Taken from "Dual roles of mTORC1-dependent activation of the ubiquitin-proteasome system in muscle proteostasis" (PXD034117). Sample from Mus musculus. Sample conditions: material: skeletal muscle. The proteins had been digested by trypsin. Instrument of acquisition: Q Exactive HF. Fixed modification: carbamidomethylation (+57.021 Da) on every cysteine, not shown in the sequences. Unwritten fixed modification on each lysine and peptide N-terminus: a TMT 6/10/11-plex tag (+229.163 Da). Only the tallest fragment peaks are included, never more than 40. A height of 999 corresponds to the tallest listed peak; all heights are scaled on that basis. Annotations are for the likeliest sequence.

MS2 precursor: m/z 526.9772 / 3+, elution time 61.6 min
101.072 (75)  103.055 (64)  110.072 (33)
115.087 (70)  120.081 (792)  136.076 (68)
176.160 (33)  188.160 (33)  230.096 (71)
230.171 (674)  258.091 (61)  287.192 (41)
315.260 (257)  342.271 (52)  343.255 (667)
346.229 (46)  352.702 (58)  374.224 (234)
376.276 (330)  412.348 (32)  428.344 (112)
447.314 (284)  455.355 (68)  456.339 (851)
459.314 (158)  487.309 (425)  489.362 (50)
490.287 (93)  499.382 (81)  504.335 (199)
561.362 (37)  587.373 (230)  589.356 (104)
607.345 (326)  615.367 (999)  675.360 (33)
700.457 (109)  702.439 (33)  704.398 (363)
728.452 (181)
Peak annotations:
immonium Q: 101.072
immonium F: 120.081
internal-PC-CO: 230.096
cleaved tag: 230.171
internal-PC: 258.091
b1: 287.192
a2: 346.229
y4²⁺: 352.702
b2: 374.224
y1: 376.276
y2: 447.314
a3: 459.314
b3: 487.309
a4: 587.373
y3: 607.345
b4: 615.367
a5: 700.457
y4: 704.398
b5: 728.452
Rank 1: GSLQLFPCAK
Certainty: 99%
Modified residues: only the fixed ones
Molecular formula: C66[13C]8H121N15[15N]2O18S
Cleavages seen: 9 of 9
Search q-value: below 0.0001
Residues the ladder does not order: none